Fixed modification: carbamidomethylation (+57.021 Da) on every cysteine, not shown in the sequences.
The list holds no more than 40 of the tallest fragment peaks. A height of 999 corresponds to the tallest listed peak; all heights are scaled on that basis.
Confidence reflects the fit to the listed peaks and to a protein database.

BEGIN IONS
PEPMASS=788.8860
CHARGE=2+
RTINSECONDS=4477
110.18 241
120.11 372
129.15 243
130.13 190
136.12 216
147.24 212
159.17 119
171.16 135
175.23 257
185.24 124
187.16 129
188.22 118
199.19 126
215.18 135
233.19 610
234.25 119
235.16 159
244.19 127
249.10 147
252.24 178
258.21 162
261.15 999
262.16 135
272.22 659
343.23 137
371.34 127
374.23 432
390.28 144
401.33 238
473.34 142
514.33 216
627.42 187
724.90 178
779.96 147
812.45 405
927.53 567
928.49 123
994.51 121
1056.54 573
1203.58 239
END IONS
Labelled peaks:
y1 175.23
y2 272.22
y3 401.33
y4 514.33
y5 627.42
y7 812.45
y8 927.53
y9 1056.54
y10 1203.58
b2 261.15
b3 374.23
a2 233.19
prec-H2O²⁺ 779.96
imm(F) 120.11
y8 M+1 928.49
Best hit: MELFEN(+0.98)GQIIEPR (high)
Mass error: -1.8 ppm
Intensity explained: 61%
Bonds covered: 10 of 12
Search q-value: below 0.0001
Order taken from the database: M1-E2, G7-Q8

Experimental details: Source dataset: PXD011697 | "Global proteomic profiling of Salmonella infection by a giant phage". organism=Salmonella phage SPN3US. Experimental condition: material: cells; medium: M9CA medium with glucose. The sample was digested using trypsin. Recorded on Orbitrap Fusion Lumos. Fragments were measured at unit resolution, so match them within 0.5 m/z.